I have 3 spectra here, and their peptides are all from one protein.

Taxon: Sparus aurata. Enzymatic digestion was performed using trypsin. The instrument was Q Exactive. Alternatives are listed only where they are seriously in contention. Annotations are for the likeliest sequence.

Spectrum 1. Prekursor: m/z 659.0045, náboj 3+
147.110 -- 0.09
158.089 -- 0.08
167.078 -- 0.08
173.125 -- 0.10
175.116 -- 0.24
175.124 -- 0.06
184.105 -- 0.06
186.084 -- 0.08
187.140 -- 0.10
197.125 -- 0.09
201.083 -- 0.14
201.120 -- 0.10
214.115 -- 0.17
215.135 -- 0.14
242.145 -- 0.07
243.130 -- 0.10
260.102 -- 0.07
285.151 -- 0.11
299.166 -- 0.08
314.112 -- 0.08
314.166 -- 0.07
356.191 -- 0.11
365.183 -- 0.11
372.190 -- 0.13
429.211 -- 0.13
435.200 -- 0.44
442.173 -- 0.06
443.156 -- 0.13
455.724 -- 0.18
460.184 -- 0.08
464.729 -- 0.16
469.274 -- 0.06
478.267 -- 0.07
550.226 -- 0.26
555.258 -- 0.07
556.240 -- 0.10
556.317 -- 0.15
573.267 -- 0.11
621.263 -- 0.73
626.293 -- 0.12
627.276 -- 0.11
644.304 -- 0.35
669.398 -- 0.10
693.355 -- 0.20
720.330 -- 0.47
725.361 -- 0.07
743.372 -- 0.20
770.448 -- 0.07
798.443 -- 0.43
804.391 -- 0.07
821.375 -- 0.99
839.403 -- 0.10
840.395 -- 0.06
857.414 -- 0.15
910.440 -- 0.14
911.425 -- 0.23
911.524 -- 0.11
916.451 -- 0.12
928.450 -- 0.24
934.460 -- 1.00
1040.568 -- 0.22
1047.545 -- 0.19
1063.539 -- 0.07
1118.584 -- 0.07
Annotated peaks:
175.12 → y1+
435.20 → y3+
550.23 → y4+
621.26 → y5+
720.33 → y6+
821.38 → y7+
934.46 → y8+
1047.55 → y9+
1118.58 → y10+
260.10 → b2+
460.18 → b4+
573.27 → b5+
644.30 → b6+
743.37 → b7+
857.41 → b8+
928.45 → b9+
158.09 → y1-NH3+
916.45 → y8-H2O+
693.36 → y13-NH3++
314.11 → b3-NH3+
442.17 → b4-H2O+
443.16 → b4-NH3+
555.26 → b5-H2O+
556.24 → b5-NH3+
626.29 → b6-H2O+
627.28 → b6-NH3+
725.36 → b7-H2O+
839.40 → b8-H2O+
840.40 → b8-NH3+
910.44 → b9-H2O+
911.43 → b9-NH3+
356.19 → internal AVNA
Candidate: QMAEIAVNAILTVADMER
Confidence in the match: high, 99%

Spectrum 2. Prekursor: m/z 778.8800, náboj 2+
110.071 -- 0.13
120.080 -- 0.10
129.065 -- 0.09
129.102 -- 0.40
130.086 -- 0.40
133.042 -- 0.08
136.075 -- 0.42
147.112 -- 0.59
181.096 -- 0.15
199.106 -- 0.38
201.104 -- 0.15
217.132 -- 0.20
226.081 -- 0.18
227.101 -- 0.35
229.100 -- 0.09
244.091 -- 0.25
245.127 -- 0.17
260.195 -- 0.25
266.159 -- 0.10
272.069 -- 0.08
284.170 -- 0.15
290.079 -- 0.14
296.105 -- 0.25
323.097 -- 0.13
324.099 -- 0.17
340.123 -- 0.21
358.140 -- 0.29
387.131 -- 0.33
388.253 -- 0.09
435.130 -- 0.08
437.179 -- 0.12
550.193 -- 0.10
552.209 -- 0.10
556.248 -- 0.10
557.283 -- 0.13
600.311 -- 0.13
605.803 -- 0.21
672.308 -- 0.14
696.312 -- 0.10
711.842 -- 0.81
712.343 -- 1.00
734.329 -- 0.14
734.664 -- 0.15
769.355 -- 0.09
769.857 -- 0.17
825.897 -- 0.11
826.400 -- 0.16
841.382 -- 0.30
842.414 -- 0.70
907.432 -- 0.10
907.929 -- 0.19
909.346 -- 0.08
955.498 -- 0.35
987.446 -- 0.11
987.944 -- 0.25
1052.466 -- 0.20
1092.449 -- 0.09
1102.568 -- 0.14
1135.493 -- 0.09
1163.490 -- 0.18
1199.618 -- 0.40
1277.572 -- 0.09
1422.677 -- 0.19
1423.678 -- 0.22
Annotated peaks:
147.11 → y1+
284.17 → y2+
557.28 → y4+
672.31 → y5+
842.41 → y7+
955.50 → y8+
1102.57 → y9+
1199.62 → y10+
600.31 → y10++
244.09 → b2+
129.10 → y1-H2O+
130.09 → y1-NH3+
266.16 → y2-H2O+
226.08 → b2-H2O+
340.12 → b3-H2O+
437.18 → b4-H2O+
110.07 → H immonium
120.08 → F immonium
133.04 → C(cam) immonium
Candidate: ENNPFLGIDC[+57.0215]LHK
Confidence in the match: high, 99%
Likely interfering peptide: MPEC[+57.0215]YLDPDTERDASYGALK/3 at m/z 777.68, with b2+ 229.10, y2+ 260.20, b3+ 358.14, y4+ 388.25, b7+ 909.35, y13+ 1422.68

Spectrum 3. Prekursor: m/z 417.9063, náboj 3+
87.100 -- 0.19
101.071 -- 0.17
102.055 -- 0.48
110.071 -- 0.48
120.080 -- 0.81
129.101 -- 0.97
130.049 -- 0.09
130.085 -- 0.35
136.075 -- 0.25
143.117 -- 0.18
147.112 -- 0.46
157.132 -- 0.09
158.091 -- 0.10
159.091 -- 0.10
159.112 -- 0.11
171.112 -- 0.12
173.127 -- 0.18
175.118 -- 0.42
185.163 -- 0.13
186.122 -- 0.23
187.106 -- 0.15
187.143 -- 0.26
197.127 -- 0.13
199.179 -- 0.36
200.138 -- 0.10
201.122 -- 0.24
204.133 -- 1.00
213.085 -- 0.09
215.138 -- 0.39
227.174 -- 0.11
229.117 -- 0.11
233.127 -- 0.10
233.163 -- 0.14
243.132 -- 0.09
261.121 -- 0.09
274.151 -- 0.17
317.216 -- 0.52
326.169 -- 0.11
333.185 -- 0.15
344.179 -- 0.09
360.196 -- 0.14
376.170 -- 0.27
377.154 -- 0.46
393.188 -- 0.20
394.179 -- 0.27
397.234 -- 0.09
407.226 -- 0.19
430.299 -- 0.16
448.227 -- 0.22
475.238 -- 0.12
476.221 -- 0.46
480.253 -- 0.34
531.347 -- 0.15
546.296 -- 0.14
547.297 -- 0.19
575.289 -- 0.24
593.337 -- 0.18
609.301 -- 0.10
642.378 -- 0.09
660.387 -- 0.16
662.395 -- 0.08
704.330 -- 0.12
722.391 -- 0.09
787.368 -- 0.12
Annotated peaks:
147.11 → y1+
204.13 → y2+
317.22 → y3+
159.11 → y3++
430.30 → y4+
531.35 → y5+
660.39 → y6+
394.18 → b3+
129.10 → y1-H2O+
130.09 → y1-NH3+
186.12 → y2-H2O+
187.11 → y2-NH3+
642.38 → y6-H2O+
376.17 → b3-H2O+
377.15 → b3-NH3+
475.24 → b4-H2O+
476.22 → b4-NH3+
575.29 → b5-NH3+
704.33 → b6-NH3+
101.07 → a1+
326.17 → internal ETL-H2O
344.18 → internal ETL
102.06 → E immonium
110.07 → H immonium
Candidate: QQHVVETLIGK
Confidence in the match: high, 99%

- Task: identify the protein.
  T-complex protein 1 subunit epsilon (CCT5, A0A671XH78).

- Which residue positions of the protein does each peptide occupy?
  QMAEIAVNAILTVADMER (184-201), ENNPFLGIDCLHK (484-496), QQHVVETLIGK (503-513).

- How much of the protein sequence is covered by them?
  Coverage: 42 of 541 residues, 8%.